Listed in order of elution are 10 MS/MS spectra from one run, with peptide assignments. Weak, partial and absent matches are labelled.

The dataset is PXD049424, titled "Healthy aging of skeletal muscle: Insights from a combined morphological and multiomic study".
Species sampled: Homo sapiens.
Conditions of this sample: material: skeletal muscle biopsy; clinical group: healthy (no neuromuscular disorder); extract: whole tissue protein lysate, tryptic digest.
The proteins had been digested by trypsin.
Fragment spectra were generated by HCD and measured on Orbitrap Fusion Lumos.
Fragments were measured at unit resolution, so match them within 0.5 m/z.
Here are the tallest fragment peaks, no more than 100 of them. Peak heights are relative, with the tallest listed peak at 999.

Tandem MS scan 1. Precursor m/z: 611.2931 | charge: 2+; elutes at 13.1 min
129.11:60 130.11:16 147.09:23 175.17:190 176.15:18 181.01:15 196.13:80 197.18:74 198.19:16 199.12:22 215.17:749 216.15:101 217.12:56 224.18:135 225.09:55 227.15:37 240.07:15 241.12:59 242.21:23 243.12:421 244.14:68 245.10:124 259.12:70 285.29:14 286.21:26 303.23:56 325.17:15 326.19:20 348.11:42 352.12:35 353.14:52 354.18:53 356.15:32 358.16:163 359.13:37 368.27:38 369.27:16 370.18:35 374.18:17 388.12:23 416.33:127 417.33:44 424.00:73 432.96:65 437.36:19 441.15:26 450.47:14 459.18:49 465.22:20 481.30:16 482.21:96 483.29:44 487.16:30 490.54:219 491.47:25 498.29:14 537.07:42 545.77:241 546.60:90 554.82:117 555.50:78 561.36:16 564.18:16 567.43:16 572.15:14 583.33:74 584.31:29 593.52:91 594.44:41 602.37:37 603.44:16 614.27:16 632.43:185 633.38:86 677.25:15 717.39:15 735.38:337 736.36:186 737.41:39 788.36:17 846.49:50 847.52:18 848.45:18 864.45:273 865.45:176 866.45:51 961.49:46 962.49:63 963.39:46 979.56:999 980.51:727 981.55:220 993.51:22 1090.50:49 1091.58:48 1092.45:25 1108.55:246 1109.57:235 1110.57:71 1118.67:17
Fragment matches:
- y1, 175.17
- a2, 215.17
- b2, 243.12
- y2-NH3, 286.21
- y2, 303.23
- b3, 358.16
- b3 M+1, 359.13
- y6^2, 368.27
- y3, 416.33
- y3 M+1, 417.33
- a4, 459.18
- b4, 487.16
- y8^2, 490.54
- y9-H2O^2, 545.77
- y9^2, 554.82
- prec-H2O^2, 602.37
- y5, 632.43
- y5 M+1, 633.38
- b6, 677.25
- y6, 735.38
- y6 M+1, 736.36
- y7-H2O, 846.49
- y7, 864.45
- y7 M+1, 865.45
- y8-H2O, 961.49
- y8-NH3, 962.49
- y8-NH3 M+1, 963.39
- y8, 979.56
- y8 M+1, 980.51
- y9-H2O, 1090.50
- y9, 1108.55
Best candidate: LEDECSELKR, probability 99%
From protein: Myosin-7 (MYH7, P12883)
Residues: 943-952
Species: Homo sapiens
Order taken from the database: none

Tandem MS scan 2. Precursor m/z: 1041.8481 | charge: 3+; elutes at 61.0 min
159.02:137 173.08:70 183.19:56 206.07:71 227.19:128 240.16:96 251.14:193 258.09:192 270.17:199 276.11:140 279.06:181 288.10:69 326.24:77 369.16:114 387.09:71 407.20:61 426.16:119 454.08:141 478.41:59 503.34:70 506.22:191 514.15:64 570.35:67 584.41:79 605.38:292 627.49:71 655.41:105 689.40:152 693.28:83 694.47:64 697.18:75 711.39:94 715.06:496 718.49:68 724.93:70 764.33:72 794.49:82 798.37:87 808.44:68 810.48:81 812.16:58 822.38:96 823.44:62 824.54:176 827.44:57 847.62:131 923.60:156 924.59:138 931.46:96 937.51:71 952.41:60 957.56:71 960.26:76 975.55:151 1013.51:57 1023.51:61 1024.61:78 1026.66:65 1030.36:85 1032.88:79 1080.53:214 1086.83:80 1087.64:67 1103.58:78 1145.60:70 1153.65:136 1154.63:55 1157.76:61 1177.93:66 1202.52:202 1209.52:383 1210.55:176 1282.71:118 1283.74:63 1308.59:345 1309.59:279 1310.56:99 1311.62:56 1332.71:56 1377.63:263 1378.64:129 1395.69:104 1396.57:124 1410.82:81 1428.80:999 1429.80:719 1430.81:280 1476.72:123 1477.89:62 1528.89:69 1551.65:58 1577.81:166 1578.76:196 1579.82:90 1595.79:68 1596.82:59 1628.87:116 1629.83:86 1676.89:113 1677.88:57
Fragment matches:
- a2, 251.14
- y2-H2O, 258.09
- y2, 276.11
- b2, 279.06
- b3, 426.16
- y4, 506.22
- b5, 584.41
- y5, 605.38
- y12^2, 715.06
- y6, 718.49
- b14^2, 798.37
- b7, 822.38
- b7 M+1, 823.44
- y8, 975.55
- b9, 1080.53
- y19^2, 1086.83
- y9, 1103.58
- b10, 1209.52
- b10 M+1, 1210.55
- b11, 1308.59
- b11 M+1, 1309.59
- b12-H2O, 1377.63
- b12-H2O M+1, 1378.64
- b12, 1395.69
- y12-H2O, 1410.82
- y12, 1428.80
- y12 M+1, 1429.80
- b14, 1595.79
- b14 M+1, 1596.82
- y14, 1628.87
- y14 M+1, 1629.83
Best candidate: MFFASHTEEEVSVTVPEVQKEIVTEEK at M+1, probability 90%
From protein: Titin (TTN, Q8WZ42)
Residues: 10174-10200
Species: Homo sapiens
Order taken from the database: M1-F2, A4-S5, H6-T7, P16-V18, K20-E21, T24-E25, E26-K27

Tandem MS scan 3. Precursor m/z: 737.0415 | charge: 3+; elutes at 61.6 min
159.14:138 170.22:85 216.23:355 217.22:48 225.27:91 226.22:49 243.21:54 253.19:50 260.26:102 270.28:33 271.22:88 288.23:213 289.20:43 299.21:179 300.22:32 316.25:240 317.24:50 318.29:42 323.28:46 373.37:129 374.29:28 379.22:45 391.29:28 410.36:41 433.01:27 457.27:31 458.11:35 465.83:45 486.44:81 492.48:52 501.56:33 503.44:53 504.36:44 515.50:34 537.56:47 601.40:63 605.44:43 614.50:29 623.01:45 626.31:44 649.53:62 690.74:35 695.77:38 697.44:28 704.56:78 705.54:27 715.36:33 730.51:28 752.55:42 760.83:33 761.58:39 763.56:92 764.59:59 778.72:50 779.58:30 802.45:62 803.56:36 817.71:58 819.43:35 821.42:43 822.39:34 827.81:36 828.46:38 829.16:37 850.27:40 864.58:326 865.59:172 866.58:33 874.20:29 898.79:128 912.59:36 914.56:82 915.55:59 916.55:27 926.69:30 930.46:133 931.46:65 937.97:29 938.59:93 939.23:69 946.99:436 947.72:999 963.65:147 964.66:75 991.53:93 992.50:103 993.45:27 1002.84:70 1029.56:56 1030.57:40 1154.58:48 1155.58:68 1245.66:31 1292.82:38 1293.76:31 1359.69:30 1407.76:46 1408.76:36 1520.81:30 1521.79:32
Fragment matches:
- Imm-W, 159.14
- y2-NH3, 243.21
- y2, 260.26
- a2, 288.23
- b2-NH3, 299.21
- b2, 316.25
- y3, 373.37
- y3 M+1, 374.29
- y4, 486.44
- y5, 649.53
- y7, 865.59
- y7 M+1, 866.58
- y16^2, 898.79
- y17-H2O^2, 938.59
- y17^2, 947.72
- b11, 1245.66
Best candidate: WEPPKYDGGSQVTN[Deamidated]YILLK, probability 65% or WEPPKYDGGSQ[Deamidated]VTNYILLK, probability 15% or WEPPKYDGGSQVTNYILLK at M+1, probability 10%
From protein: Titin (TTN, Q8WZ42)
Residues: 27518-27536
Species: Homo sapiens

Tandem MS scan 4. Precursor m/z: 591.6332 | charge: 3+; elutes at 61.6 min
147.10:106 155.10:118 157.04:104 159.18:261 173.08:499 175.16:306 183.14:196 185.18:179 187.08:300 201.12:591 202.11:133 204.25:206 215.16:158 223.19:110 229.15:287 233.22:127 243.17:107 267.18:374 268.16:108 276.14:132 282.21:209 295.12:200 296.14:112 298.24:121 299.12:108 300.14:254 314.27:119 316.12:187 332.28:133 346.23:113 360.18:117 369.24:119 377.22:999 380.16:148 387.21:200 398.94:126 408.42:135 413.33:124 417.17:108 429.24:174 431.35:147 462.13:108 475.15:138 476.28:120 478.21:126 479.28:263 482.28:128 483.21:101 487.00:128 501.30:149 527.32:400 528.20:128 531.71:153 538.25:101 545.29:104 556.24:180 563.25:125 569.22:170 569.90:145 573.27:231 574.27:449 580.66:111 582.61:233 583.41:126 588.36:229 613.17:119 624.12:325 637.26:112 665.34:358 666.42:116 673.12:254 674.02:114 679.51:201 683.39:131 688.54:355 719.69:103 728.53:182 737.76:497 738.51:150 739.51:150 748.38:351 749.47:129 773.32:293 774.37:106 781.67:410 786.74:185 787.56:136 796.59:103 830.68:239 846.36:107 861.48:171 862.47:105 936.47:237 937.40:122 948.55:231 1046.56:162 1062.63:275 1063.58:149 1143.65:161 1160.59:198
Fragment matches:
- y1, 147.10
- a2, 173.08
- b2-H2O, 183.14
- b2, 201.12
- y2, 204.25
- b3-H2O, 282.21
- b3, 300.14
- y3, 332.28
- b4, 429.24
- y4, 479.28
- b5-H2O, 482.28
- b11-H2O^2, 574.27
- y10^2, 580.66
- y12-H3PO4^2, 624.12
- y11^2, 637.26
- y6, 665.34
- y6 M+1, 666.42
- y13-H3PO4^2, 688.54
- y13^2, 737.76
- y7-H3PO4, 748.38
- y7-H3PO4 M+1, 749.47
- y15-H3PO4^2, 781.67
- y15^2, 830.68
- y7, 846.36
- y9, 1046.56
- y10, 1160.59
Best candidate: LSVEALNSLT[Phospho]GEFKGK, probability 98%
From protein: Creatine kinase M-type (CKM, P06732)
Residues: 157-172
Species: Homo sapiens
Order taken from the database: S8-L9, G11-E12

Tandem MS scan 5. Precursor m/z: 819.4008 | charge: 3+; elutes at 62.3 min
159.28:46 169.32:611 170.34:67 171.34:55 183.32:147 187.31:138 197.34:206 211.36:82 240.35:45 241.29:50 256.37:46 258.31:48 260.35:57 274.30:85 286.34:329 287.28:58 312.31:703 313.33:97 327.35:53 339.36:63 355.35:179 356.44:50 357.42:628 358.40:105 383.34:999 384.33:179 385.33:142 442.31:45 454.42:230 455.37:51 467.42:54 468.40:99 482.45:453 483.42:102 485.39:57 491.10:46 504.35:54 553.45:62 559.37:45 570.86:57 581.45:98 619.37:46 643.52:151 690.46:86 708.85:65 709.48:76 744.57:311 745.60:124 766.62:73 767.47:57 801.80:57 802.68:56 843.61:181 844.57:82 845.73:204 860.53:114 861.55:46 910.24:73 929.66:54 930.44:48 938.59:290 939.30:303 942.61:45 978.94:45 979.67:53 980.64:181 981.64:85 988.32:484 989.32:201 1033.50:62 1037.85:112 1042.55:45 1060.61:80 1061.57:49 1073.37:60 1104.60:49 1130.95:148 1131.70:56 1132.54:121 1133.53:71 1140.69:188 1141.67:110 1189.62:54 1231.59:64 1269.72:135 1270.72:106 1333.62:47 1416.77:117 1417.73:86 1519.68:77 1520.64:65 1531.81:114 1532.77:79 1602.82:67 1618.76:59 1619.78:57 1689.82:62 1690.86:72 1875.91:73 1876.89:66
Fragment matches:
- a2, 169.32
- b2, 197.34
- y2, 260.35
- b3, 312.31
- y3-H2O, 339.36
- a4, 355.35
- y3, 357.42
- y3 M+1, 358.40
- b4, 383.34
- b4 M+1, 384.33
- a5, 454.42
- y4-NH3, 468.40
- b5, 482.45
- b5 M+1, 483.42
- y4, 485.39
- y9^2, 491.10
- a6, 553.45
- b6, 581.45
- y6, 643.52
- y7, 744.57
- y7 M+1, 745.60
- y13^2, 766.62
- y8, 843.61
- y8 M+1, 844.57
- y15^2, 845.73
- y16^2, 910.24
- y17-H2O^2, 929.66
- y17^2, 938.59
- y9, 980.64
- y9 M+1, 981.64
- y18^2, 988.32
- y19^2, 1037.85
- y20^2, 1073.37
- y21^2, 1130.95
- y10, 1140.69
- y10 M+1, 1141.67
- y11, 1269.72
- y11 M+1, 1270.72
- y12, 1416.77
- y12 M+1, 1417.73
- y13, 1531.81
- y13 M+1, 1532.77
- y14, 1602.82
- y15, 1689.82
- y15 M+1, 1690.86
- y17, 1875.91
- y17 M+1, 1876.89
Best candidate: PVDAVVGESADFEC[Carbamidomethyl]HVTGTQPIK, probability 99%
From protein: Titin (TTN, Q8WZ42)
Residues: 9088-9110
Species: Homo sapiens
Order taken from the database: P1-V2, G18-T19, I22-K23

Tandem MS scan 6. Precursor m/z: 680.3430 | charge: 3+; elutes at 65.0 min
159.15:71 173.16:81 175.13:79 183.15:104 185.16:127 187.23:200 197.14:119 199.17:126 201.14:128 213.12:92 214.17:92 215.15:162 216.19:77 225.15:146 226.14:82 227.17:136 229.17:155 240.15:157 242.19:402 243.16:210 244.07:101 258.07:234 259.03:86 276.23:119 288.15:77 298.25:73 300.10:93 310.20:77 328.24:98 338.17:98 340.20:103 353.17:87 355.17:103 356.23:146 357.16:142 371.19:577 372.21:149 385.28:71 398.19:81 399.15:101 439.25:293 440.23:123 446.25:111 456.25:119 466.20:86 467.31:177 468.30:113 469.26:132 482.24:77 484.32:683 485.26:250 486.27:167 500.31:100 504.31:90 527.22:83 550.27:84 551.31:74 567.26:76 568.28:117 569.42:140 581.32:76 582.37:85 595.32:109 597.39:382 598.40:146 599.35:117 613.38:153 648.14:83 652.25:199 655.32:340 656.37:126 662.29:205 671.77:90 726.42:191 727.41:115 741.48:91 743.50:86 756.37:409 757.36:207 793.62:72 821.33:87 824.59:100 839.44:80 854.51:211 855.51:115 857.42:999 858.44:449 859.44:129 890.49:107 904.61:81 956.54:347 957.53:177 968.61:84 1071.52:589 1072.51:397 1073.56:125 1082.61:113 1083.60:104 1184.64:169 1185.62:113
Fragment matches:
- a2, 214.17
- b2-NH3, 225.15
- b2, 242.19
- y2, 276.23
- b3-H2O, 353.17
- b3, 371.19
- b3 M+1, 372.21
- y3, 439.25
- b4-NH3, 467.31
- b4 or b8^2, 484.32
- y4-H2O, 550.27
- y4, 568.28
- a5, 569.42
- b5, 597.39
- b5 M+1, 598.40
- y5, 655.32
- y5 M+1, 656.37
- b6, 726.42
- b6 M+1, 727.41
- y6, 756.37
- y6 M+1, 757.36
- y7-H2O, 839.44
- b7, 854.51
- b7 M+1, 855.51
- y7, 857.42
- y7 M+1, 858.44
- y8, 956.54
- y8 M+1, 957.53
- y9, 1071.52
- y9 M+1, 1072.51
- b9, 1082.61
- y10, 1184.64
- y10 M+1, 1185.62
Best candidate: IQEIIEQLDVTTSEYEK at M+1, probability 40% or IQEIIEQ[Deamidated]LDVTTSEYEK, probability 25% or IQ[Deamidated]EIIEQLDVTTSEYEK, probability 15%

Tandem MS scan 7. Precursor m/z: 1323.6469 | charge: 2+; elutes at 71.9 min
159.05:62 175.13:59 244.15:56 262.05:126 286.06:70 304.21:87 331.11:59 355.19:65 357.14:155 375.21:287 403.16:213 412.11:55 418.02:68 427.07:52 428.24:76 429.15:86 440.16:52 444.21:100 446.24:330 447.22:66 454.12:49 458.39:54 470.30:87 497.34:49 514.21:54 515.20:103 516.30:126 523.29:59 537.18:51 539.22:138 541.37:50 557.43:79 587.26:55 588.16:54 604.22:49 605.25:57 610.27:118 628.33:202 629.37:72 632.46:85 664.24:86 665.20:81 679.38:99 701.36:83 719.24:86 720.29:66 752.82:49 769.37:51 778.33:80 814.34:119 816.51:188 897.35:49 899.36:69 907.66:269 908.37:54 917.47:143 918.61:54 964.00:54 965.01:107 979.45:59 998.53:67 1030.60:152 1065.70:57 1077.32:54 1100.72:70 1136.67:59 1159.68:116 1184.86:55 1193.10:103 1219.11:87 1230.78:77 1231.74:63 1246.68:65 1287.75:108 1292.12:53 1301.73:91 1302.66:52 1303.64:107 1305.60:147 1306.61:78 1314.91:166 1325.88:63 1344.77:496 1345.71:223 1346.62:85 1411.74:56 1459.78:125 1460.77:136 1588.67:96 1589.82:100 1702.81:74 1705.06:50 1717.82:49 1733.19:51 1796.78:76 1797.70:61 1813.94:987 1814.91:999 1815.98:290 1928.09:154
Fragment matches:
- Imm-W, 159.05
- y1, 175.13
- b2-H2O, 244.15
- b2, 262.05
- y2, 304.21
- b3-H2O, 357.14
- b3, 375.21
- y3, 403.16
- b4-H2O, 428.24
- b4, 446.24
- b4 M+1, 447.22
- y4, 516.30
- b5, 632.46
- y5, 679.38
- b6-H2O, 701.36
- b6, 719.24
- b7-H2O, 814.34
- y6, 816.51
- y16^2, 907.66
- y7, 917.47
- y7 M+1, 918.61
- y17^2, 964.00
- y18-H2O^2, 998.53
- y8, 1030.60
- y19^2, 1100.72
- y9, 1159.68
- y10, 1230.78
- y10 M+1, 1231.74
- y11, 1287.75
- b11, 1301.73
- b11 M+1, 1302.66
- y12, 1344.77
- y12 M+1, 1345.71
- y13, 1459.78
- y13 M+1, 1460.77
- y14, 1588.67
- y14 M+1, 1589.82
- y16, 1813.94
- y16 M+1, 1814.91
Best candidate: C[Carbamidomethyl]TLAWSLPQEDGGAEITHYIVER at M+1, probability 85% or C[Carbamidomethyl]TLAWSLPQ[Deamidated]EDGGAEITHYIVER, probability 10%
Either deamidation, or the instrument picked a heavier isotope.
From protein: Titin (TTN, Q8WZ42)
Residues: 30084-30106
Species: Homo sapiens
Order taken from the database: C1-T2, P8-Q9

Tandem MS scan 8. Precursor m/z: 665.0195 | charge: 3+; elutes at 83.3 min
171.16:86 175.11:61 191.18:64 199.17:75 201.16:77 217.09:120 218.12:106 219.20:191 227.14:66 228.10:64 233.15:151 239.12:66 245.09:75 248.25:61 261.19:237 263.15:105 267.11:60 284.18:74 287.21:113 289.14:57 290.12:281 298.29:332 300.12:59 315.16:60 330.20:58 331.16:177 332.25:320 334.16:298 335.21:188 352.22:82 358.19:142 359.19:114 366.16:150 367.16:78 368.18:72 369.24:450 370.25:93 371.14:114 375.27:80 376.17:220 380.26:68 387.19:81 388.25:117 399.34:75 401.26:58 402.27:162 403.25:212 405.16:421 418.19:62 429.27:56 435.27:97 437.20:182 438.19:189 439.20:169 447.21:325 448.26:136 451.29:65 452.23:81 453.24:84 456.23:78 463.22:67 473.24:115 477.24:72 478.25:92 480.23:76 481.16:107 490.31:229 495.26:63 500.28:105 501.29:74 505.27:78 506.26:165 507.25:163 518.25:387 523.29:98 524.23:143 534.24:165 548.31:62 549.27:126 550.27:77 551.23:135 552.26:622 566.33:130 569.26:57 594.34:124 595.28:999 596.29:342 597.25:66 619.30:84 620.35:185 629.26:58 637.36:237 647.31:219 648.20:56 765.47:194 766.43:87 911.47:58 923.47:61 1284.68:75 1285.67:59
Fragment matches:
- b2, 171.16
- y1, 175.11
- b3, 284.18
- y5^2, 298.29
- y3-NH3, 352.22
- y3, 369.24
- y3 M+1, 370.25
- b4, 399.34
- b5-H2O, 438.19
- b10-H2O^2, 447.21
- y4-H2O, 480.23
- y4-NH3, 481.16
- y10^2, 506.26
- b6-H2O, 551.23
- b6, 569.26
- y5, 595.28
- y5 M+1, 596.29
- y7, 765.47
- y9, 923.47
- b15, 1284.68
- b15 M+1, 1285.67
Best candidate: GLLDGLVN[Deamidated]GAASSAGIPEPPR at M+1, probability 90%
From protein: Synaptopodin 2-like protein (SYNPO2L, Q9H987)
Residues: 733-753
Species: Homo sapiens
Order taken from the database: G1-L2, G5-L6, V7-A11, S13-A14, P17-E18

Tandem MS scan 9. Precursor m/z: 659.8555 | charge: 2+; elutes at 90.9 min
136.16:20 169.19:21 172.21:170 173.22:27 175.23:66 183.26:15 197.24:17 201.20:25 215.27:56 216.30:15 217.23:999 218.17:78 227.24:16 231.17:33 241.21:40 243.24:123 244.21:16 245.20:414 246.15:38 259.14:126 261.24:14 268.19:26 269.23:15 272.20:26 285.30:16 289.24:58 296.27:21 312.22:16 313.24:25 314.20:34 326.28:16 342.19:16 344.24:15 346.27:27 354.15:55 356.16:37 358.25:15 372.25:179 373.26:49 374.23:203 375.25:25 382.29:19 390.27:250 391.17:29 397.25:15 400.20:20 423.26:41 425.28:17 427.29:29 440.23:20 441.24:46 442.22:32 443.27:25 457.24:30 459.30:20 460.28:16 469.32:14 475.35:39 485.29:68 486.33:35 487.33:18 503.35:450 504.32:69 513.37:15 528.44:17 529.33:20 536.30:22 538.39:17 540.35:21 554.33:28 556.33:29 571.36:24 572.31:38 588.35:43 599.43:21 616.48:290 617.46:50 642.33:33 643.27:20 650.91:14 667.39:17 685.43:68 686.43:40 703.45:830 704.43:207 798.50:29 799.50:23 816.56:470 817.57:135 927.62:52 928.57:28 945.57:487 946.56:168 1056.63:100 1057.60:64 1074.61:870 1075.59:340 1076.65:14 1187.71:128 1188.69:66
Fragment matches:
- y1, 175.23
- a2, 217.23
- b2, 245.20
- y2-NH3, 272.20
- y2, 289.24
- a3, 346.27
- b3-H2O, 356.16
- y3-H2O, 372.25
- b3, 374.23
- b3 M+1, 375.25
- y3, 390.27
- y3 M+1, 391.17
- a4, 475.35
- y4, 503.35
- y4 M+1, 504.32
- a5, 588.35
- y5-NH3, 599.43
- y5, 616.48
- y5 M+1, 617.46
- y6, 703.45
- y6 M+1, 704.43
- y7, 816.56
- y7 M+1, 817.57
- y8-H2O, 927.62
- y8, 945.57
- y8 M+1, 946.56
- y9-H2O, 1056.63
- y9, 1074.61
- y9 M+1, 1075.59
- y10, 1187.71
- y10 M+1, 1188.69
Best candidate: MLEELSLLTNR, probability 99%
From protein: Myozenin-1 (MYOZ1, Q9NP98)
Residues: 45-55
Species: Homo sapiens
Order taken from the database: none

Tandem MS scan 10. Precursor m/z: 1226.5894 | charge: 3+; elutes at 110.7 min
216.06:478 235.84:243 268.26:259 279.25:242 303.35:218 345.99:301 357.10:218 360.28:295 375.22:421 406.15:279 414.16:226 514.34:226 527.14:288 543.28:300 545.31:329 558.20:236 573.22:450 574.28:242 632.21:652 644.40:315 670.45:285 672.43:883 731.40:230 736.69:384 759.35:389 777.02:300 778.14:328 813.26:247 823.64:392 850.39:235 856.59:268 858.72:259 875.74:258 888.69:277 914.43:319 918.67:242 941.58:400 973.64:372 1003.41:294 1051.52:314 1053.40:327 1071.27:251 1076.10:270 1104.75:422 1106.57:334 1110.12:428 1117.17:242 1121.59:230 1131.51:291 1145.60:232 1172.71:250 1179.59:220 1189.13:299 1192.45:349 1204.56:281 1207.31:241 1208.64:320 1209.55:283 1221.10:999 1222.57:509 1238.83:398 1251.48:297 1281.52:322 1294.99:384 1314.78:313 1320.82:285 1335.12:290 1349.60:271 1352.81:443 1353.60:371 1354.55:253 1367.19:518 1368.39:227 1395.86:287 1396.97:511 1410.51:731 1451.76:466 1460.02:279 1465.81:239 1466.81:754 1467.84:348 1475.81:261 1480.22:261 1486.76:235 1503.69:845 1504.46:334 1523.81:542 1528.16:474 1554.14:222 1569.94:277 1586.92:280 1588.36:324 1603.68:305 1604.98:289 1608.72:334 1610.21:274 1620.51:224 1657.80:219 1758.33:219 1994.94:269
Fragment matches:
- b2, 216.06
- y3, 375.22
- b5, 573.22
- y5, 632.21
- b6, 672.43
- b7, 759.35
- y7 or b22^3, 858.72
- y8, 973.64
- y9, 1104.75
- b11, 1192.45
- b21-H2O^2, 1204.56
- y10, 1251.48
- y11 or b23^2, 1352.81
- y22^2, 1367.19
- y23^2, 1395.86
- b24^2, 1410.51
- y24^2, 1460.02
- y12 or b25^2, 1466.81
- y25^2, 1503.69
- b14, 1569.94
- y13, 1603.68
- y28-H2O^2, 1657.80
- y16, 1994.94
Best candidate: SKEDLVSQGFTEFTIEDFHNTFMDLIEQVEK at M+1, probability 60% or SKEDLVSQ[Deamidated]GFTEFTIEDFHNTFMDLIEQVEK, probability 25%
Either deamidation, or the instrument picked a heavier isotope.
From protein: Ubiquitin thioesterase OTUB1 (OTUB1, Q96FW1)
Residues: 121-151
Species: Homo sapiens